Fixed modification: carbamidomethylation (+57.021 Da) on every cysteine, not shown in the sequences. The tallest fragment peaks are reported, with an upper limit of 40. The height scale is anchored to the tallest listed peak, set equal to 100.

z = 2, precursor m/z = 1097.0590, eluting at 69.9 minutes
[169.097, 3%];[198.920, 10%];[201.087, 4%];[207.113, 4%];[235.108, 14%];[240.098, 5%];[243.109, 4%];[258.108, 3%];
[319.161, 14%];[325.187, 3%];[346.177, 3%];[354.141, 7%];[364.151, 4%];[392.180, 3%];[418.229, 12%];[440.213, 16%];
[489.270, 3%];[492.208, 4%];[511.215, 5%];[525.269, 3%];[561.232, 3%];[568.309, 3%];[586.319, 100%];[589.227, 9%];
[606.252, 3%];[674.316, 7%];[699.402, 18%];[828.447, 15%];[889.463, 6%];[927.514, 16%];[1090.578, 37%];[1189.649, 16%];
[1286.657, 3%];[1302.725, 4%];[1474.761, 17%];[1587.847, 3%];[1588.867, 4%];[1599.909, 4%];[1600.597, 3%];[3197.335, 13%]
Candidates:
1. YAEQNLGDIVYVELPAVGDK (very high)
Modified residues: none | Chemical formula: C99H153N23O33 | Mass error: +1.5 ppm | Backbone bonds with an ion: 14 of 19 | Source protein: Glycine cleavage system H protein (A0A3Q0KRX6) | Protein positions: 55-74 | Organism: Schistosoma mansoni | Neutral mass: 2192.103 Da | Order taken from the database: Y1-A2, L6-D8, G18-K20
Fragment matches: {"586.319": "y6", "1090.578": "y10", "699.402": "y7", "440.213": "internal-PAVGD", "1189.649": "y11", "927.514": "y9", "828.447": "y8", "235.108": "b2", "319.161": "y3", "418.229": "y4", "589.227": "b5-NH3", "240.098": "internal-EQ-H2O", "1302.725": "y12", "492.208": "b4", "201.087": "internal-AE", "243.109": "internal-QN", "207.113": "a2", "364.151": "b3", "169.097": "internal-PA", "392.180": "internal-YVE", "489.270": "y5", "606.252": "b5", "258.108": "internal-EQ", "568.309": "y6-H2O", "325.187": "internal-PAVG"}

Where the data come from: The origin of the sample is Schistosoma mansoni. Recorded for this sample: material: esophageal fragment; time: adult, 45 days after mouse infection. The digest was prepared with trypsin.